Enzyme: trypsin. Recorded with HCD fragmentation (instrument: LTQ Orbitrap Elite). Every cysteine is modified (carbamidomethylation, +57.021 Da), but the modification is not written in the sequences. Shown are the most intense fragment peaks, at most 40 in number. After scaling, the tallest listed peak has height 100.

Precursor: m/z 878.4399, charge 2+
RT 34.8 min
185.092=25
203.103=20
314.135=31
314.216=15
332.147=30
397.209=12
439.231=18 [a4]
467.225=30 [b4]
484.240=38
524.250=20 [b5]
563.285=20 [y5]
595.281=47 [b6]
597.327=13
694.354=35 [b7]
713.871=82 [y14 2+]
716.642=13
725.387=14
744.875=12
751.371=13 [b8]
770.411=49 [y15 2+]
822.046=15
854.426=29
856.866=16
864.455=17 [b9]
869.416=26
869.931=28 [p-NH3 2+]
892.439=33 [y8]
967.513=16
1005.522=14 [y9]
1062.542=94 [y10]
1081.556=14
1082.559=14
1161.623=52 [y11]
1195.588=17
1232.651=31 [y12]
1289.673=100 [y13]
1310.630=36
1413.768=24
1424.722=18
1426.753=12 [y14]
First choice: TDIHGAVGITLDEATSR
P(correct): 0.90
Modifications: none
Molecular formula: C73H122N22O28
Precursor mass error: -8.3 ppm
Explained intensity: 61%
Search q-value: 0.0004
Order taken from the database: T1-D2, T10-D12, E13-R17